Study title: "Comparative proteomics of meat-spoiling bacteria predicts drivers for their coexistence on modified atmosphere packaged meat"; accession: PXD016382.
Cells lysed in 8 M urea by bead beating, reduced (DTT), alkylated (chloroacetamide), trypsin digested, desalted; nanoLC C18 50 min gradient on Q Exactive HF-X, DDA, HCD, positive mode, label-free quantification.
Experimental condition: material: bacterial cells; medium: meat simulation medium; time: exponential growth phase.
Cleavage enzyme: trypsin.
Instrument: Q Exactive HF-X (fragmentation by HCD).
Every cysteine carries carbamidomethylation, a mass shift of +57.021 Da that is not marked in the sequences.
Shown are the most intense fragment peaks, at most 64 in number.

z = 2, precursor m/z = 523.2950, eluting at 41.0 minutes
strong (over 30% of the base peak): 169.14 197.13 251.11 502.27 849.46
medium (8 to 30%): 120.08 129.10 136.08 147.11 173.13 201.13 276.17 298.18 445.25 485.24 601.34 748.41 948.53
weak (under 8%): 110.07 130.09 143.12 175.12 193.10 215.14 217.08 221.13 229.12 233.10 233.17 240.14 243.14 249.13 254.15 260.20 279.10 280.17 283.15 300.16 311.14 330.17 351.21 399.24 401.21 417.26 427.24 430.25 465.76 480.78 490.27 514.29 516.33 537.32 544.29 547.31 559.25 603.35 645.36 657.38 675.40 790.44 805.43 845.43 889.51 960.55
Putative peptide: PVTFVPETR
Probability: 99%
Alternatives: none in contention
PTMs: none | Molecular formula: C48H76N12O14 | Theoretical neutral mass: 1044.5604 Da | Bonds covered: 7 of 8 | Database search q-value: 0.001 | Precursor neutral mass: 1044.575 Da | Residues the ladder does not order: P6-E7
Fragment matches: immonium F (120.08), a2 (169.14), int(VT-CO) (173.13), y1 (175.12), b2 (197.13), int(VT) (201.13), int(TF-CO) (221.13), int(TF) (249.13), y2 (276.17), b3-H2O (280.17), b3 (298.18), a4 (417.26), b4-H2O (427.24), b4 (445.25), y8-H2O 2+ (465.76), y4-NH3 (485.24), y4 (502.27), prec-H2O 2+ (514.29), y5 (601.34), y6 (748.41), y7 (849.46), y8 (948.53)